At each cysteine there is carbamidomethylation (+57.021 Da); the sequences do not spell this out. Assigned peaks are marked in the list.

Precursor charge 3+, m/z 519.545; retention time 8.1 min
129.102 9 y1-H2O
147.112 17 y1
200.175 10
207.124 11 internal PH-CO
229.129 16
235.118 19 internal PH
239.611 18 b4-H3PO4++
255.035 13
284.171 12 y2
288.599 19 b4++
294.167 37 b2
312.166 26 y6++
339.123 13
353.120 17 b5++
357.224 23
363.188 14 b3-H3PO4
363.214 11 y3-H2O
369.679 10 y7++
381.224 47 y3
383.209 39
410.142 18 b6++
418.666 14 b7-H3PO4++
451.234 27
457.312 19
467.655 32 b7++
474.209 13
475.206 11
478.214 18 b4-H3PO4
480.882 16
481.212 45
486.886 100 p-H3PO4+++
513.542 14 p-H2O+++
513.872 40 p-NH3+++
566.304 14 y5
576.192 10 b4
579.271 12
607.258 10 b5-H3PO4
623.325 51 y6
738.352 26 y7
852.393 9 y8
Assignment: RHS(ph)DENDGGQPHK
Assignment confidence: confident
Modifications: phosphorylation on S3
Elemental formula: C58H90N23O26P
Backbone bonds with an ion: 9 of 12
Protein: Nuclear cap-binding protein subunit 1 (NCBP1, Q09161)
Organism: Homo sapiens
Precursor neutral mass: 1555.613 Da

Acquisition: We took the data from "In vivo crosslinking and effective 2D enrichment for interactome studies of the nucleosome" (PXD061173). Material from Homo sapiens was analysed. The study improves an in vivo crosslinking mass spectrometry workflow using the azide-tagged crosslinker DSBSO, combining affinity enrichment on DBCO magnetic beads with size exclusion chromatography to map protein-protein interactions. Whole K562 cells or their nuclear extracts were crosslinked in replicates, and several SEC fractions per sample were analysed by LC-MS. Protease used: trypsin. Mass spectrometer Orbitrap Eclipse, fragmentation HCD.